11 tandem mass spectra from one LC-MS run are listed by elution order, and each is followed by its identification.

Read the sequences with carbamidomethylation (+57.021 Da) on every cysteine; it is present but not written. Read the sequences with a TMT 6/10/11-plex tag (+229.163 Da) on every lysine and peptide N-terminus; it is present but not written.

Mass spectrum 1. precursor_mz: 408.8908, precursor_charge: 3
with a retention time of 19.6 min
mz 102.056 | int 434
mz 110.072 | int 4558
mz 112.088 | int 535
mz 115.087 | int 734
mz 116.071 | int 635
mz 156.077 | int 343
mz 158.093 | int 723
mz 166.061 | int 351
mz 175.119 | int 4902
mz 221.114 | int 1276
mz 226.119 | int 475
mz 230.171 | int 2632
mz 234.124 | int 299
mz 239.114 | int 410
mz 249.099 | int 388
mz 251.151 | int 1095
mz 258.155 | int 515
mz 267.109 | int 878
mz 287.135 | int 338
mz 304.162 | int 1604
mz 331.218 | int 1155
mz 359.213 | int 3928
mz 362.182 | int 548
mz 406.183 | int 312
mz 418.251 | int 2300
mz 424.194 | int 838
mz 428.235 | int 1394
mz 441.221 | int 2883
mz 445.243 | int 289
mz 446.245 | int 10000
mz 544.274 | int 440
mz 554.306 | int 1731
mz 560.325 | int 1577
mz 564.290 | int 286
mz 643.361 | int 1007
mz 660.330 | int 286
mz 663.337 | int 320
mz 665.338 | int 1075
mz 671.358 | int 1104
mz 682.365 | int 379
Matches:
1) ESPQLHER, secure
Monoisotopic mass: 1223.6461 Da | Error: +3.6 ppm | Share of listed intensity explained: 87% | Bonds covered: 7 of 7
Fragment matches:
102.056: immonium E
110.072: immonium H
112.088: immonium R-NH3
158.093: y(1)-NH3
175.119: y(1)
221.114: y(3)(2+)
226.119: internal-PQ
230.171: tag ion
239.114: internal-HE-CO
249.099: internal-HE-H2O
251.151: internal-LH
267.109: internal-HE
287.135: y(2)-NH3
304.162: y(2)
331.218: a(1)
359.213: b(1)
418.251: a(2)
424.194: y(3)-NH3
428.235: b(2)-H2O
441.221: y(3)
446.245: b(2)
554.306: y(4)
643.361: a(4)
665.338: y(5)-NH3
671.358: b(4)
682.365: y(5)

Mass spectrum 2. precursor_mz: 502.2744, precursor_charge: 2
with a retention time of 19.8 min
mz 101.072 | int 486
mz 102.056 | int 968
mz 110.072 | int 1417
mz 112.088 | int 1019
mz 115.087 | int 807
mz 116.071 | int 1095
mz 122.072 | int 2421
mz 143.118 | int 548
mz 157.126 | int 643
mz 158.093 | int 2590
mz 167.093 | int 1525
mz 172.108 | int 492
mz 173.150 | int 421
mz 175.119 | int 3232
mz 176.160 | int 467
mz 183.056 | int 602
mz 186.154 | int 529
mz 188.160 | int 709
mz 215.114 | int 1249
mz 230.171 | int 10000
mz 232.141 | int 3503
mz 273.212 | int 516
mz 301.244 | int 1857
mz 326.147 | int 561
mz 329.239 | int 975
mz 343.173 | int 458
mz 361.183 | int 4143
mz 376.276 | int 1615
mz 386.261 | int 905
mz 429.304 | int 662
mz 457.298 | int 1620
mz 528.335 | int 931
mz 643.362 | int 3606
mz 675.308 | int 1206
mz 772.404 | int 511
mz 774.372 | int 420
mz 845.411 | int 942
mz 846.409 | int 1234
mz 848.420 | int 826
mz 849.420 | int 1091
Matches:
1) VGAADEGR, secure
Monoisotopic mass: 1002.5297 Da | Error: +4.5 ppm | Share of listed intensity explained: 67% | Bonds covered: 7 of 7
Fragment matches:
102.056: immonium E
112.088: immonium R-NH3
158.093: y(1)-NH3
175.119: y(1)
215.114: y(2)-NH3
230.171: tag ion
232.141: y(2)
301.244: a(1)
329.239: b(1)
343.173: y(3)-H2O
361.183: y(3)
386.261: b(2)
429.304: a(3)
457.298: b(3)
528.335: b(4)
643.362: b(5)
675.308: y(7)
772.404: b(6)

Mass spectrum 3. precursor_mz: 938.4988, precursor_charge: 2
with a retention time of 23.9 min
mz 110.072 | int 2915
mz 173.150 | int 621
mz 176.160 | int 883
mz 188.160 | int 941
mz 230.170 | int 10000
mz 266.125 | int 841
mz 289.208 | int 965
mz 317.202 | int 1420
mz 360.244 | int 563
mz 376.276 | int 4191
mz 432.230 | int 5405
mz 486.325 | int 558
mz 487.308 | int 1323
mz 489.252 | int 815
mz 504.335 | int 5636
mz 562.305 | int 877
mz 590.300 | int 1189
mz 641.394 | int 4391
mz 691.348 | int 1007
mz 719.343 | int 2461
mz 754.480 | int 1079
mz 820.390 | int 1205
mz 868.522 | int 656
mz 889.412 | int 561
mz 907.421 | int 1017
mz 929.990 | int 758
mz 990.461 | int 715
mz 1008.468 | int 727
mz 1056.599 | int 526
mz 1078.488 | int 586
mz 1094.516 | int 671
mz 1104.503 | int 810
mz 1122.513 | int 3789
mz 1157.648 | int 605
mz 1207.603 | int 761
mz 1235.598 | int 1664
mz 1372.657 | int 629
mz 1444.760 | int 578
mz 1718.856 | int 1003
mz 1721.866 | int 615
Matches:
1) SDGTETSTNLHQK, secure
Monoisotopic mass: 1874.9740 Da | Error: +4.8 ppm | Share of listed intensity explained: 92% | Bonds covered: 12 of 12
Fragment matches:
110.072: immonium H
230.170: tag ion
266.125: internal-HQ
289.208: a(1)
317.202: b(1)
376.276: y(1)
432.230: b(2)
486.325: y(2)-H2O
487.308: y(2)-NH3
489.252: b(3)
504.335: y(2)
562.305: a(4)
590.300: b(4)
641.394: y(3)
691.348: a(5)
719.343: b(5)
754.480: y(4)
820.390: b(6)
868.522: y(5)
889.412: b(7)-H2O
907.421: b(7)
929.990: p-NH3(2+)
990.461: b(8)-H2O
1008.468: b(8)
1056.599: y(7)
1094.516: a(9)
1104.503: b(9)-H2O
1122.513: b(9)
1157.648: y(8)
1207.603: a(10)
1235.598: b(10)
1372.657: b(11)
1444.760: y(11)

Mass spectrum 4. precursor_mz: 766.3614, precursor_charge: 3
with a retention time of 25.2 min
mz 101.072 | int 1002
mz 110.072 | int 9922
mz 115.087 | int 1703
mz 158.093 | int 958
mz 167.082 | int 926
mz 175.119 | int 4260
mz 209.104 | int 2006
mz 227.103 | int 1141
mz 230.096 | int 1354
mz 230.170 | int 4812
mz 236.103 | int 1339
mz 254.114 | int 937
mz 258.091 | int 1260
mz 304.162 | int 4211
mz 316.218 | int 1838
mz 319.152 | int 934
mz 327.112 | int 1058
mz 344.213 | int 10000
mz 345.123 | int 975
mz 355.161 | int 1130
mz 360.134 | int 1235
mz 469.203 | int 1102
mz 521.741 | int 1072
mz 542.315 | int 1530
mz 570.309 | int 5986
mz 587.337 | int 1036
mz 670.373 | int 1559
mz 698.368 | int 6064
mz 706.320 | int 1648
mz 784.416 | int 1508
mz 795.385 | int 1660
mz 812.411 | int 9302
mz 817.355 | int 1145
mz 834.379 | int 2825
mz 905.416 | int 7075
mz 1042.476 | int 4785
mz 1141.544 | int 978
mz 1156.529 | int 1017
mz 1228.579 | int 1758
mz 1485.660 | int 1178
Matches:
1) NPEQNPCSVHAQCIEER, secure
Monoisotopic mass: 2296.0528 Da | Error: +4.2 ppm | Share of listed intensity explained: 94% | Bonds covered: 12 of 16
Fragment matches:
101.072: immonium Q
110.072: immonium H
158.093: y(1)-NH3
175.119: y(1)
209.104: internal-HA
227.103: internal-PE
230.096: internal-PC-CO
230.170: tag ion
258.091: internal-PC
304.162: y(2)
316.218: a(1)
327.112: internal-PCS-H2O
344.213: b(1)
345.123: internal-PCS
355.161: internal-PEQ
360.134: internal-AQC
469.203: internal-PEQN
521.741: y(8)(2+)
542.315: a(3)
570.309: b(3)
670.373: a(4)
698.368: b(4)
706.320: y(5)
784.416: a(5)
795.385: b(5)-NH3
812.411: b(5)
817.355: y(6)-NH3
834.379: y(6)
905.416: y(7)
1042.476: y(8)
1141.544: y(9)
1156.529: b(8)
1228.579: y(10)
1485.660: y(12)

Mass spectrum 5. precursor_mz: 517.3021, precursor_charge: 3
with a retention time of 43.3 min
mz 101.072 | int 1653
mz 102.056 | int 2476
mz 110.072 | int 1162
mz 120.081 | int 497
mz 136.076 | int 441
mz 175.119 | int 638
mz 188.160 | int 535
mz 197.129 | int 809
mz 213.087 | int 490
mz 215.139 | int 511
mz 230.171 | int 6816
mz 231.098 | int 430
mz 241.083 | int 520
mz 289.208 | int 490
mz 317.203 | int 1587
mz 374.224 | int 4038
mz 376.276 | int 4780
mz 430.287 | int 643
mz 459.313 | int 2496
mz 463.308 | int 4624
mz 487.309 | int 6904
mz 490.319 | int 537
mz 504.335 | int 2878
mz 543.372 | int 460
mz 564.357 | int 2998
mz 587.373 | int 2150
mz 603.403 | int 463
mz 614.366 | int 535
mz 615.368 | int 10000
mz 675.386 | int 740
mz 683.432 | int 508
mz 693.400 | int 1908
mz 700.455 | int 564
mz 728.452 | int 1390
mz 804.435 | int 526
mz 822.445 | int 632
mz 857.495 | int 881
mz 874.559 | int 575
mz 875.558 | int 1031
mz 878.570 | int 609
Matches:
1) SGLQLEETSK, secure
Monoisotopic mass: 1548.8765 Da | Error: +5.1 ppm | Share of listed intensity explained: 81% | Bonds covered: 9 of 9
Fragment matches:
101.072: immonium Q
102.056: immonium E
213.087: internal-ET-H2O
230.171: tag ion
231.098: internal-ET
289.208: a(1)
317.203: b(1)
374.224: b(2)
376.276: y(1)
459.313: a(3)
463.308: y(2)
487.309: b(3)
564.357: y(3)
587.373: a(4)
615.368: b(4)
675.386: y(4)-H2O
693.400: y(4)
700.455: a(5)
728.452: b(5)
804.435: y(5)-H2O
822.445: y(5)
857.495: b(6)

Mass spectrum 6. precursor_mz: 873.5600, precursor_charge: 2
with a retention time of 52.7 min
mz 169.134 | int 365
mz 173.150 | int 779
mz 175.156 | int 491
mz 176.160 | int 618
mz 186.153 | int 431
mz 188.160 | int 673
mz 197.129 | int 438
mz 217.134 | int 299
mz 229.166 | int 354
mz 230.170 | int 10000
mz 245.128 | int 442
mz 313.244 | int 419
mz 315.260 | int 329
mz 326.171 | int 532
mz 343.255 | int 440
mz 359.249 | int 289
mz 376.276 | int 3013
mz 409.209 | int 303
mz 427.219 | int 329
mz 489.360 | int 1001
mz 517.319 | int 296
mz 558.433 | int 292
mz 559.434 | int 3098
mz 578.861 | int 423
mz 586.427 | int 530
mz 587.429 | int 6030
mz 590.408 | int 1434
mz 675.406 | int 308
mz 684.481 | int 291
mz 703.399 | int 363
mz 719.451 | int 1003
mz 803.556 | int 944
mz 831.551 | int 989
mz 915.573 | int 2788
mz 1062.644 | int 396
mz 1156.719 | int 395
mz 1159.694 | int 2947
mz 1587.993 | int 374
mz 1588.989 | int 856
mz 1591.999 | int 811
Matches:
1) KPFPVETLK, secure
Monoisotopic mass: 1745.1060 Da | Error: -0.3 ppm | Share of listed intensity explained: 81% | Bonds covered: 7 of 8
Fragment matches:
169.134: internal-PV-CO
197.129: internal-PV
217.134: internal-PF-CO
230.170: tag ion
245.128: internal-PF
326.171: internal-PVE
359.249: y(1)-NH3
376.276: y(1)
427.219: internal-PVET
489.360: y(2)
559.434: a(1)
578.861: b(6)(2+)
587.429: b(1)
590.408: y(3)
684.481: b(2)
719.451: y(4)
803.556: a(3)
831.551: b(3)
915.573: y(6)
1062.644: y(7)
1156.719: b(6)
1159.694: y(8)

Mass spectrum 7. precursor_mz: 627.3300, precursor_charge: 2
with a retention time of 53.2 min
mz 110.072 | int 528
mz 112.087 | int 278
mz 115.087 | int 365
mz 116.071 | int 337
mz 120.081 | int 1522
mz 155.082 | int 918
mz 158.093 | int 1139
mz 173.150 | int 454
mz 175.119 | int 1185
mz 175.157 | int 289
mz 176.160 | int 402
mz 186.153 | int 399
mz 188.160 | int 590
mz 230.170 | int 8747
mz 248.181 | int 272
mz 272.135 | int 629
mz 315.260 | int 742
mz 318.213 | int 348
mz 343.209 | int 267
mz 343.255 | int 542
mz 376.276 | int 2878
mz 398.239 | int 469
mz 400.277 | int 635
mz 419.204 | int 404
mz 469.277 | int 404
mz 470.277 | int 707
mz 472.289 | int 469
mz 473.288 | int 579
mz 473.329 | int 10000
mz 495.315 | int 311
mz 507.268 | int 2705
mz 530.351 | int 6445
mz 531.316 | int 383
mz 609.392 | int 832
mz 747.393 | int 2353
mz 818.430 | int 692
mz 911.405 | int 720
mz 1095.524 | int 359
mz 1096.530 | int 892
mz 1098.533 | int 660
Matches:
1) LGMTDAFGGR, secure
Monoisotopic mass: 1252.6437 Da | Error: +1.4 ppm | Share of listed intensity explained: 43% | Bonds covered: 6 of 9
Fragment matches:
112.087: immonium R-NH3
120.081: immonium F
158.093: y(1)-NH3
175.119: y(1)
230.170: tag ion
272.135: y(3)-NH3
315.260: a(1)
343.255: b(1)
400.277: b(2)
419.204: y(4)-NH3
507.268: y(5)
531.316: b(3)
747.393: b(5)
818.430: b(6)
911.405: y(9)

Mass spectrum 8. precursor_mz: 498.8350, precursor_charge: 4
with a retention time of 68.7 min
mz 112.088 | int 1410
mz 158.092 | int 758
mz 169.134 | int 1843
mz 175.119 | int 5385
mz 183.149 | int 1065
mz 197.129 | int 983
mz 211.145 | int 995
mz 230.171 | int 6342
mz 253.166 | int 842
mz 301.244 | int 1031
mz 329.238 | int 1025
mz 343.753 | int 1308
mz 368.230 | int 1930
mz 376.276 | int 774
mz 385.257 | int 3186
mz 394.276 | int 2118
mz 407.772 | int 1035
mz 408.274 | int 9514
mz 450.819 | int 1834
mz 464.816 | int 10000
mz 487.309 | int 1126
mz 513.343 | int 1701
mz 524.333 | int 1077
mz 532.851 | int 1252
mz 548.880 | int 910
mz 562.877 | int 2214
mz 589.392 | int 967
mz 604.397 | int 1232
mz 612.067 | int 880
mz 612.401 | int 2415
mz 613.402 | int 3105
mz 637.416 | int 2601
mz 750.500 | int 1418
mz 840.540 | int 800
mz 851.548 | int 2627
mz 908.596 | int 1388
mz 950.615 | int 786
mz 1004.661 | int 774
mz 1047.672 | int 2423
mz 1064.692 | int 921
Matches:
1) VKELPVTLLRPLR, secure
Monoisotopic mass: 1991.3025 Da | Error: +4.2 ppm | Share of listed intensity explained: 84% | Bonds covered: 9 of 12
Fragment matches:
112.088: immonium R-NH3
158.092: y(1)-NH3
169.134: internal-PV-CO
175.119: y(1)
183.149: internal-LP-CO
197.129: internal-PV
211.145: internal-LP
230.171: tag ion
301.244: a(1)
329.238: b(1)
343.753: b(2)(2+)
368.230: y(3)-NH3
385.257: y(3)
408.274: b(3)(2+)
464.816: b(4)(2+)
487.309: internal-KE
513.343: b(5)(2+)
524.333: y(4)-NH3
532.851: y(9)(2+)
562.877: b(6)(2+)
589.392: y(10)(2+)
604.397: b(7)-H2O(2+)
613.402: b(7)(2+)
637.416: y(5)-NH3
750.500: y(6)-NH3
851.548: y(7)-NH3
950.615: y(8)-NH3
1047.672: y(9)-NH3
1064.692: y(9)

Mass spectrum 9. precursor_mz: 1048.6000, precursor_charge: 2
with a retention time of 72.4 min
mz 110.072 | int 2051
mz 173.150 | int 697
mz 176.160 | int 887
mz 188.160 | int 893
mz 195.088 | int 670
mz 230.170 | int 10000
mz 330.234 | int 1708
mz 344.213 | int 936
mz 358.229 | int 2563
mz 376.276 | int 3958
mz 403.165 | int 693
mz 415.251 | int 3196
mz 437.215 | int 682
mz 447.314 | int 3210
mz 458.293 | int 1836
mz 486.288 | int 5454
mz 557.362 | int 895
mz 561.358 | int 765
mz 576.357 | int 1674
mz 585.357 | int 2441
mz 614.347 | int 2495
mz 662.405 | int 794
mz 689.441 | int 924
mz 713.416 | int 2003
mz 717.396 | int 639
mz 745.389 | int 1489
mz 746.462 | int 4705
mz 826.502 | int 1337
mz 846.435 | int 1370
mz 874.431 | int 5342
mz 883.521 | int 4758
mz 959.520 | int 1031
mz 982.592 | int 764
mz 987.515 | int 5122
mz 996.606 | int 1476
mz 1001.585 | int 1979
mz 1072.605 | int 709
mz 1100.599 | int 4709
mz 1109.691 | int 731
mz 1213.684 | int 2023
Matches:
1) QGAVCELLIHGLEAK, secure
Monoisotopic mass: 2095.1865 Da | Error: -0.5 ppm | Share of listed intensity explained: 85% | Bonds covered: 14 of 14
Fragment matches:
110.072: immonium H
195.088: internal-HG
230.170: tag ion
330.234: a(1)
358.229: b(1)
376.276: y(1)
403.165: internal-CEL
415.251: b(2)
437.215: internal-HGLE
447.314: y(2)
458.293: a(3)
486.288: b(3)
557.362: a(4)
576.357: y(3)
585.357: b(4)
689.441: y(4)
717.396: a(5)
745.389: b(5)
746.462: y(5)
846.435: a(6)
874.431: b(6)
883.521: y(6)
959.520: a(7)
987.515: b(7)
996.606: y(7)
1072.605: a(8)
1100.599: b(8)
1109.691: y(8)
1213.684: b(9)

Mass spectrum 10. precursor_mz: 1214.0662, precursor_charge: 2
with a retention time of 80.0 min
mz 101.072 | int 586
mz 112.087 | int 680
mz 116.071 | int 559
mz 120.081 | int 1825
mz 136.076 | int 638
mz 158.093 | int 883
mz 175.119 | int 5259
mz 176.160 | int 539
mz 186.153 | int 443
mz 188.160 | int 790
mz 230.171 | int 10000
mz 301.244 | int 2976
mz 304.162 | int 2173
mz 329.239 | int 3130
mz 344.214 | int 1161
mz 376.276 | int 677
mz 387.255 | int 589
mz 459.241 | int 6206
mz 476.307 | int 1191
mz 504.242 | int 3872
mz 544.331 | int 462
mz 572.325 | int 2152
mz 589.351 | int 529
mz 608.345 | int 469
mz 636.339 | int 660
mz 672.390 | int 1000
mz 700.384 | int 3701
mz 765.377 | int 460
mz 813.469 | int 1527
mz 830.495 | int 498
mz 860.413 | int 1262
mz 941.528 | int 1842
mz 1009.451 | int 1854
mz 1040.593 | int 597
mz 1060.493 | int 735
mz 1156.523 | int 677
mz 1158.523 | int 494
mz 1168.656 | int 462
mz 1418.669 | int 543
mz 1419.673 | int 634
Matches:
1) VFCEEDFLYSGFQQSADR, probable
Monoisotopic mass: 2426.1052 Da | Error: +5.2 ppm | Share of listed intensity explained: 51% | Bonds covered: 8 of 17
Fragment matches:
101.072: immonium Q
112.087: immonium R-NH3
120.081: immonium F
136.076: immonium Y
158.093: y(1)-NH3
175.119: y(1)
230.171: tag ion
301.244: a(1)
329.239: b(1)
476.307: b(2)
608.345: a(3)
636.339: b(3)
765.377: b(4)
1009.451: b(6)
1156.523: b(7)
1158.523: y(10)
1418.669: y(12)
1419.673: y(12) iso1

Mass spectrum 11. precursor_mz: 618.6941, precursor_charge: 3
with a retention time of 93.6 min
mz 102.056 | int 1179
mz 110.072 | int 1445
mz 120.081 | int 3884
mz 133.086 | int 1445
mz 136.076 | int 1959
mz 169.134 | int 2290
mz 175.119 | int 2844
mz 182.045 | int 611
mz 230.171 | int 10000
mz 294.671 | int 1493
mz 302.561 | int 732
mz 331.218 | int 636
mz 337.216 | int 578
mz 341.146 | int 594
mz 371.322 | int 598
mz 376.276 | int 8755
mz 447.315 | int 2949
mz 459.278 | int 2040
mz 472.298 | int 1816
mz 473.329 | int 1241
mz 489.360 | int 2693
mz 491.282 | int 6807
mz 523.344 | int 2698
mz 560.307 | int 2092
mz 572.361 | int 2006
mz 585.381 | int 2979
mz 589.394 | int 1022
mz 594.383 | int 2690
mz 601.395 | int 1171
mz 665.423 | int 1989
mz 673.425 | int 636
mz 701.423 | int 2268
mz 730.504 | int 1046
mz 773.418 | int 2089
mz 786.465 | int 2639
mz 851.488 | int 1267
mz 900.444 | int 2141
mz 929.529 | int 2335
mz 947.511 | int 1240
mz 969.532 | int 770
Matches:
1) FNPILDM(+15.99)LAAFK, secure
Monoisotopic mass: 1853.0527 Da | Error: +4.2 ppm | Share of listed intensity explained: 47% | Bonds covered: 7 of 11
Fragment matches:
120.081: immonium F
230.171: tag ion
376.276: y(1)
491.282: b(2)
523.344: y(2)
594.383: y(3)
665.423: y(4)
673.425: a(4)
701.423: b(4)
929.529: b(6)

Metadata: organism=Mus musculus. The proteins had been digested by trypsin. The spectra were recorded on Q Exactive HF.